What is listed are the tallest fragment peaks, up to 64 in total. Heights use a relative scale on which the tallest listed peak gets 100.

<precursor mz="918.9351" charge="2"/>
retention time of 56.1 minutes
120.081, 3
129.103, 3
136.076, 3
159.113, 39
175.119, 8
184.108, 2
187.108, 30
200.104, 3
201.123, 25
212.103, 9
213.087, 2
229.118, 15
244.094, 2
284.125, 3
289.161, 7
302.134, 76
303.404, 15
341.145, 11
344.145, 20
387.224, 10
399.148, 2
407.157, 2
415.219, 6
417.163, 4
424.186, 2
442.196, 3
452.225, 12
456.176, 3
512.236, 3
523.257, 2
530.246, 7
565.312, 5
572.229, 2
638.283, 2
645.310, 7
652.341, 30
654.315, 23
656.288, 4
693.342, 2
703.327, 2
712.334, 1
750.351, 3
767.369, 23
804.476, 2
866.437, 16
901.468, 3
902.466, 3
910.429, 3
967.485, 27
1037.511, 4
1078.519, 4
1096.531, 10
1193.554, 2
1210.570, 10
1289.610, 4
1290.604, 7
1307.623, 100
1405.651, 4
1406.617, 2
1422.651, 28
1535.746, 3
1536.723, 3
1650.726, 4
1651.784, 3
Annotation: 136.076 -> immonium Y, 159.113 -> a(2)+, 175.119 -> y(1)+, 184.108 -> int PN-CO, 187.108 -> b(2)+, 201.123 -> int TV, 212.103 -> int PN, 213.087 -> int DP, 229.118 -> int DI, 244.094 -> int NE, 284.125 -> b(3)-H2O+, 289.161 -> y(2)+, 302.134 -> b(3)+, 341.145 -> int PNE, 344.145 -> int DID, 387.224 -> a(4)+, 415.219 -> b(4)+, 442.196 -> int PNET, 452.225 -> y(3)+, 456.176 -> int DPNE, 512.236 -> b(5)-H2O+, 530.246 -> b(5)+, 565.312 -> y(4)+, 645.310 -> y(11)-H2O++, 652.341 -> y(5)+, 654.315 -> y(11)++, 656.288 -> int PNETVD, 767.369 -> y(6)+, 866.437 -> y(7)+, 910.429 -> prec-NH3++, 967.485 -> y(8)+, 1078.519 -> y(9)-H2O+, 1096.531 -> y(9)+, 1193.554 -> y(10)-NH3+, 1210.570 -> y(10)+, 1289.610 -> y(11)-H2O+, 1290.604 -> y(11)-NH3+, 1307.623 -> y(11)+, 1422.651 -> y(12)+, 1535.746 -> y(13)+
Ranking:
  SVDIDPNETVDSLYNR | 99%
Modified residues: none | Monoisotopic mass: 1835.8537 Da | Explained intensity: 89% | Bond coverage: 14 of 15 | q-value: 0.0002 | Observed mass: 1835.856 Da | Order taken from the database: S1-V2

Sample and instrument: The protease used was trypsin. Spectra were acquired by HCD fragmentation.